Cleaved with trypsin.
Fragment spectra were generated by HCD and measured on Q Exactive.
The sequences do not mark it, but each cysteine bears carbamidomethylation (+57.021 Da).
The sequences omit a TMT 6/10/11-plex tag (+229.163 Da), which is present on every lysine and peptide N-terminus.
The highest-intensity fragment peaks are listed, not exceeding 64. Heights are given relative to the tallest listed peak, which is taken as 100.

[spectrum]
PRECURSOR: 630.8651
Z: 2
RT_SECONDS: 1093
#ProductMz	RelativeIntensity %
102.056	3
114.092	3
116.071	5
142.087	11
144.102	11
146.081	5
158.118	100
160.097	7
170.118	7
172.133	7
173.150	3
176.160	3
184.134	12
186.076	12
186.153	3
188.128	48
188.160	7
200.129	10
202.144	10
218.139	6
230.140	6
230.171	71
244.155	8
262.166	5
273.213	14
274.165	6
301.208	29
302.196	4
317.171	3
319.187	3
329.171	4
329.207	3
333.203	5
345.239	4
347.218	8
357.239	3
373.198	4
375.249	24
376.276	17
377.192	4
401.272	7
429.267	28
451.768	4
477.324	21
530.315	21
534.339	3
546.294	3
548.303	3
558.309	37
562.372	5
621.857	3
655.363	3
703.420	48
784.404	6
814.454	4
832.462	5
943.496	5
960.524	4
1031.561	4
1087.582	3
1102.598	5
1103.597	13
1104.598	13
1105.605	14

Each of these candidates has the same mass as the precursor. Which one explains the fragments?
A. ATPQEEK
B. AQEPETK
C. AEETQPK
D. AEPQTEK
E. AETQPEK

B (AQEPETK). The matched b and y ions number 3 for A, 10 for B, 3 for C, 4 for D and 3 for E.

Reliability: firm, 99%
Identified fragments:
imm. E	102.056
cleaved tag	230.171
a1	273.213
b1	301.208
y1	376.276
a2	401.272
b2	429.267
y2	477.324
a3	530.315
b3	558.309
precursor-H2O 2+	621.857
b4	655.363
y4	703.420
b5	784.404
y5-H2O	814.454
y5	832.462
y6-NH3	943.496
y6	960.524